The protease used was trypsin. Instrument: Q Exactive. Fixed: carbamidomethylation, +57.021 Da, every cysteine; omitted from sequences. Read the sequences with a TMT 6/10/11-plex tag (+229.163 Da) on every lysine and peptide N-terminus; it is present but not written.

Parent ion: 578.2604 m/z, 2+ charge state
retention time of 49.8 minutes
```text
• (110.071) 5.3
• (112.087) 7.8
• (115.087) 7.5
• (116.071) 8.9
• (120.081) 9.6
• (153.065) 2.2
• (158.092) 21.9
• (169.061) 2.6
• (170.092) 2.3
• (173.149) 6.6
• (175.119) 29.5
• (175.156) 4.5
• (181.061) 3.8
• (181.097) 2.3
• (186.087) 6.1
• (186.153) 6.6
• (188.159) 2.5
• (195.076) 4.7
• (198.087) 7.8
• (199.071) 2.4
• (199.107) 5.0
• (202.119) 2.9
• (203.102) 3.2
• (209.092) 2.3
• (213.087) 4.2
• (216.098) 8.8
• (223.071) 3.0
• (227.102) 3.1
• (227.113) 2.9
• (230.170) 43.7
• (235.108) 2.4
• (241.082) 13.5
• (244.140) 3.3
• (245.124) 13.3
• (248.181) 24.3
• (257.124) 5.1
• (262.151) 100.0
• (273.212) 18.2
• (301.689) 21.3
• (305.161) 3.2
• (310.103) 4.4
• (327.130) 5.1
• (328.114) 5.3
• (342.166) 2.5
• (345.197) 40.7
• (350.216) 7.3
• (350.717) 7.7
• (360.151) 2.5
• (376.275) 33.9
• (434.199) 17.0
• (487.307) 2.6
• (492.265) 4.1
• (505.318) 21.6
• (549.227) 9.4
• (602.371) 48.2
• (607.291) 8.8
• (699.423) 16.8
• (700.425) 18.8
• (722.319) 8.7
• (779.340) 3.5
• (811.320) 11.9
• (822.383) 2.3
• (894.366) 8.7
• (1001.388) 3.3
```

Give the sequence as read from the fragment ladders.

Precursor: m/z 578.2604; charge: 2+; neutral mass: 1154.506 Da.

The y series is read from the C-terminus and starts from water plus a proton (19.018):
y1 175.119: +156.101 = R
y2 262.151: +87.032 = S
y4 434.199: +172.048 = a gap consistent with D + G
y5 549.227: +115.028 = perhaps D
y7 811.320: +262.093 = a gap consistent with D + F, or M + M
Last y ion to whole peptide (MH+): 344.19 = perhaps D, after taking off the terminal +229.16

b ladder from the N-terminus, baseline proton = 1.007:
b1 345.197: +344.190 = perhaps D, after taking off the terminal +229.16
b2 492.265: +147.068 = F
b3 607.291: +115.026 = D
b4 722.319: +115.028 = perhaps D
b5 779.340: +57.021 = G
b6 894.366: +115.026 = D
The gap from the last b ion to the whole peptide (MH+, less water) is 243.14, which corresponds to a gap consistent with R + S

What the steps support is (344.190 Da)FD(115.028 Da)GDSR; they leave the rest open.

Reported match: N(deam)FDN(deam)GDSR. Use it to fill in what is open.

Gap 344.190 -> (tmt)-N(deam) (344.190)
Gap 115.028 -> N(deam) (115.027)
Its calculated mass is 1154.504 Da, and the precursor gives 1154.506.

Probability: 99%
Matched peaks:
- y1, 175.119
- y2, 262.151
- y4, 434.199
- y5, 549.227
- y7, 811.320
- b1, 345.197
- b2, 492.265
- b3, 607.291
- b4, 722.319
- b5, 779.340
- b6, 894.366
- y1-NH3, 158.092
- y2-H2O, 244.140
- y2-NH3, 245.124
- y3-NH3, 360.151
- y4-NH3 2+, 209.092
- imm R-NH3, 112.087
- imm F, 120.081
- intact tag, 230.170